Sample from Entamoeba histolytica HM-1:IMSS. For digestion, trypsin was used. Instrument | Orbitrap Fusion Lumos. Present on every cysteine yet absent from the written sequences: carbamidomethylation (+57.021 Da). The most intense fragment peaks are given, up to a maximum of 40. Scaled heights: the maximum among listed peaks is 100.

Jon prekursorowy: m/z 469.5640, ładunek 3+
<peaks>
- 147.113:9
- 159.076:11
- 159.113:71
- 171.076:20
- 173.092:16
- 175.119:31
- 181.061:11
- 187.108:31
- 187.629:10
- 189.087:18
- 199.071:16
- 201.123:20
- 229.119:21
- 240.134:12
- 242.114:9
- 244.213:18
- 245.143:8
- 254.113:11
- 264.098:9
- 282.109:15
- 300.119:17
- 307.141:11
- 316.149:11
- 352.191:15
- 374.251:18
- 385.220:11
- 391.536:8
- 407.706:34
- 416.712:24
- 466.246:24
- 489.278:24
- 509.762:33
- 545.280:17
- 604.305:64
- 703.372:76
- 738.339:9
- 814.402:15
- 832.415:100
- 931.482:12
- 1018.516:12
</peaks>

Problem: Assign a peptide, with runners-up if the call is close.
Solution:
* ESTASVEVDDAKR - high

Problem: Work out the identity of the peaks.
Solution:
* 159.076 = AS internal
* 159.113 = SV-CO internal
* 173.092 = TA internal
* 175.119 = y1
* 187.108 = SV internal
* 187.629 = y3++
* 189.087 = a2
* 199.071 = b2-H2O
* 201.123 = VE-CO internal
* 229.119 = VE internal
* 245.143 = y4++
* 300.119 = b3-H2O
* 316.149 = SVE internal
* 352.191 = y6++
* 374.251 = y3
* 407.706 = y7-H2O++
* 416.712 = y7++
* 466.246 = y8++
* 489.278 = y4
* 509.762 = y9++
* 545.280 = y10++
* 604.305 = y5
* 703.372 = y6
* 814.402 = y7-H2O
* 832.415 = y7
* 931.482 = y8
* 1018.516 = y9

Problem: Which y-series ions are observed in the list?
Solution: y1, y3, y4, y5, y6, y7, y8, y9 and y10.

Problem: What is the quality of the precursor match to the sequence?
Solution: Referenced to the computed m/z of 469.5634, the error is +1.2 ppm.